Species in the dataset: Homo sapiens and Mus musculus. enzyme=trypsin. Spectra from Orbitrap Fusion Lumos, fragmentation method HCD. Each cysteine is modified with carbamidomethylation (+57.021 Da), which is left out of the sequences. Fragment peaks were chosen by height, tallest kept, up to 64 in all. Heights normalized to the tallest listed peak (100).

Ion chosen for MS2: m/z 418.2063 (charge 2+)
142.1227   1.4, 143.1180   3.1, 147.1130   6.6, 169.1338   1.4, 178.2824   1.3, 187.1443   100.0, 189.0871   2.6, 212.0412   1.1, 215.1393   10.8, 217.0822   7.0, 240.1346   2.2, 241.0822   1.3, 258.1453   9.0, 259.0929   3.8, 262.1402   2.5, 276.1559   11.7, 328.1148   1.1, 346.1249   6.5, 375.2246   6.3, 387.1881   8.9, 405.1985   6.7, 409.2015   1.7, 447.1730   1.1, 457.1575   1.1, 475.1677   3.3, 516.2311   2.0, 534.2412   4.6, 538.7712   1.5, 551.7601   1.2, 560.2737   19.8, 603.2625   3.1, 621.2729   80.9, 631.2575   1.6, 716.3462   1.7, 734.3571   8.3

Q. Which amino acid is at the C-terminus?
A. K = lysine.

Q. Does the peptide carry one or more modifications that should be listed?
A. No modifications to list.

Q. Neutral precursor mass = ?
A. Evaluating 2 × (m/z − 1.00728) gives 834.398 Da.

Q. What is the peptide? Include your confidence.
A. TLSEEEK - 99%

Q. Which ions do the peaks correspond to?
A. 147.1130 (y1), 276.1559 (y2), 405.1985 (y3), 534.2412 (y4), 621.2729 (y5), 734.3571 (y6), 215.1393 (b2), 258.1453 (y2-18), 387.1881 (y3-18), 516.2311 (y4-18), 603.2625 (y5-18), 716.3462 (y6-18), 187.1443 (a2), 409.2015 (precursor-18^2), 189.0871 (internal-SE-28), 217.0822 (internal-SE), 241.0822 (internal-EE-18), 259.0929 (internal-EE), 328.1148 (internal-SEE-18), 346.1249 (internal-SEE), 475.1677 (internal-SEEE)

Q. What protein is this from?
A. PMS1 protein homolog 1 (PMS1, P54277, Homo sapiens), residues 611 to 617 (other genes whose proteins hold it: 2).